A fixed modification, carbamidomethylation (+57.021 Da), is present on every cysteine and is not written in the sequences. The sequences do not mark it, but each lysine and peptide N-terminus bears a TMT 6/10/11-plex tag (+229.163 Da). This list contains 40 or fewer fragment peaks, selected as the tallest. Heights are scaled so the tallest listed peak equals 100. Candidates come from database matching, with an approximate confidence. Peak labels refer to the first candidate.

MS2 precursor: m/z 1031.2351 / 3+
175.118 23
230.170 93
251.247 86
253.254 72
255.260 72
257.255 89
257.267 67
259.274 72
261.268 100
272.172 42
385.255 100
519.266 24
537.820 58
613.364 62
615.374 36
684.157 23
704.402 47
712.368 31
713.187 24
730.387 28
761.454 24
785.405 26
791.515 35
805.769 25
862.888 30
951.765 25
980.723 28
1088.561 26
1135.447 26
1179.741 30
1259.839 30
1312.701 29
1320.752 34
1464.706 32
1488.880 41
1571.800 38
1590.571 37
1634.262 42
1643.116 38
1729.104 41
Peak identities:
* 175.118 = y1
* 272.172 = y2
* 385.255 = y3
* 613.364 = y5
* 785.405 = y7
* 1312.701 = y12
* 1571.800 = y15
* 791.515 = b3
* 537.820 = b6^2
* 1320.752 = b8
* 704.402 = b9^2
* 230.170 = cleaved tag
Sequence: FGKPADVFSLGMATLELAGDLDLPR
Confidence: 90%
Molecular formula: C135[13C]8H229N31[15N]2O40S | Precursor error: +0.2 ppm | Share of listed intensity explained: 33% | Backbone bonds with an ion: 11 of 24 | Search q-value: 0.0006 | Taxon: Mytilus galloprovincialis | Neutral mass: 3090.683 Da

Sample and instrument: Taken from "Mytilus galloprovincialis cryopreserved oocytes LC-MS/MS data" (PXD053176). The sample was obtained from Mytilus galloprovincialis. Conditions of this sample: material: oocytes; multiplexed conditions: seawater control, DMSO 1.5 M, ethylene glycol 1.5 M, each cryoprotectant with flash freezing or monitored slow freezing; fraction: 8. Peptides were produced with trypsin as the protease. The experiment used LTQ Orbitrap Elite as its mass spectrometer.